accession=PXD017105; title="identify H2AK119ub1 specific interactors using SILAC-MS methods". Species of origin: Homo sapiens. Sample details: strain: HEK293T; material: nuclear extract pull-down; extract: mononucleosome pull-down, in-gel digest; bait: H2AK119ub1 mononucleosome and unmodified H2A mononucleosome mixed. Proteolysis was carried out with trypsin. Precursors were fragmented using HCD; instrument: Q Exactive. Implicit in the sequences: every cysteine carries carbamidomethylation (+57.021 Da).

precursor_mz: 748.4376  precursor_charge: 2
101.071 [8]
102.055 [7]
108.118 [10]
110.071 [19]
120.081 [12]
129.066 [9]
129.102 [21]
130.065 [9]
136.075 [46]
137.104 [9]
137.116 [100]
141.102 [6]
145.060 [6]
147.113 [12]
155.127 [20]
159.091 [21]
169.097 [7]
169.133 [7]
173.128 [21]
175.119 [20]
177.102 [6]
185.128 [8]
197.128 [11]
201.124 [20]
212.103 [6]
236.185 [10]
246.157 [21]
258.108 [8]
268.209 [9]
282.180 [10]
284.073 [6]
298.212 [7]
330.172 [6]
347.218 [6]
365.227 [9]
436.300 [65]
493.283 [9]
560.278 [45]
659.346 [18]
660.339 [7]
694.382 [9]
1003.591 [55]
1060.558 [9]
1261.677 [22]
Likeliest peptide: K[Label:13C(6)15N(2)]VEQPVIEEPALK[Label:13C(6)15N(2)] (firm)
Elemental formula: C55[13C]12H114N12[15N]4O21
Calculated monoisotopic mass: 1494.8628 Da
Mass error: -1.5 ppm
Share of listed intensity explained: 43%
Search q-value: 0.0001
Protein: Lysine-rich nucleolar protein 1 (KNOP1, Q1ED39)
Position in protein: 275-287
Taxon: Homo sapiens
What each peak is: 155.127 [y_1] | 268.209 [y_2] | 436.300 [y_4] | 694.382 [y_6] | 1003.591 [y_9] | 236.185 [b_2] | 365.227 [b_3] | 493.283 [b_4] | 1060.558 [b_9] | 137.116 [y_1-H2O] | 347.218 [b_3-H2O] | 282.180 [internal PAL] | 101.071 [immonium Q] | 102.055 [immonium E]